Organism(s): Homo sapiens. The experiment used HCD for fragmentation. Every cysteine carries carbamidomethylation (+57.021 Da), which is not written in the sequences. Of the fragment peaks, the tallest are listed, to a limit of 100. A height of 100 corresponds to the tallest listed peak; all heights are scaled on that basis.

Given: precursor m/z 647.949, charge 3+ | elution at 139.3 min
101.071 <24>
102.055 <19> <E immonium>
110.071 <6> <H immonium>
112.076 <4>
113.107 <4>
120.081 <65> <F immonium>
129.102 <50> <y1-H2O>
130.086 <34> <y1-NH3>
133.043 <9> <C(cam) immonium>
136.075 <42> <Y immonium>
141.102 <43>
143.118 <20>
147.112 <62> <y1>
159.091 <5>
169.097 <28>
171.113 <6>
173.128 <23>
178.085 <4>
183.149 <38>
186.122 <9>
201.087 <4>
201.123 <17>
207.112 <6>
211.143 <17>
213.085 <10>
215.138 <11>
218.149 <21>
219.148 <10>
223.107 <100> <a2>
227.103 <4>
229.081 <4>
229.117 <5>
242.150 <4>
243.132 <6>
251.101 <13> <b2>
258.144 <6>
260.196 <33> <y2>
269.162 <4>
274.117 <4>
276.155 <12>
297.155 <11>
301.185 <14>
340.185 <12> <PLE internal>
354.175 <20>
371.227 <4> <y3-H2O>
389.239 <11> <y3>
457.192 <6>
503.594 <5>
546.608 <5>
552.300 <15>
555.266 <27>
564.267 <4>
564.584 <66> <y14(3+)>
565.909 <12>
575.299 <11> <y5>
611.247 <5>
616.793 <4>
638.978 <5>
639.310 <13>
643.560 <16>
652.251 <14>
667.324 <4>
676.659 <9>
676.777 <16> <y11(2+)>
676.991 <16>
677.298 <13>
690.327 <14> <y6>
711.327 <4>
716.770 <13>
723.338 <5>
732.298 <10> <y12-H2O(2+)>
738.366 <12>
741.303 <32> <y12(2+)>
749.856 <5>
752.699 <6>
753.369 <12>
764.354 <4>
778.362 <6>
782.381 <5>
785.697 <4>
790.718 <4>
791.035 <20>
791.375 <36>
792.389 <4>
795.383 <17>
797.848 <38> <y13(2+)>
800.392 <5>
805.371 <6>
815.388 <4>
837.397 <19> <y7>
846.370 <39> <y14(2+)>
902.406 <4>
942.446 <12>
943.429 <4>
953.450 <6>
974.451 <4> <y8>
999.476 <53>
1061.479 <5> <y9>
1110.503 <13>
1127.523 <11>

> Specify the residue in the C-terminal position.
That is lysine (K).

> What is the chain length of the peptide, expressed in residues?
The peptide has 16 residues.

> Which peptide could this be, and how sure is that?
SYPLEMCSHFDADEIK 0.99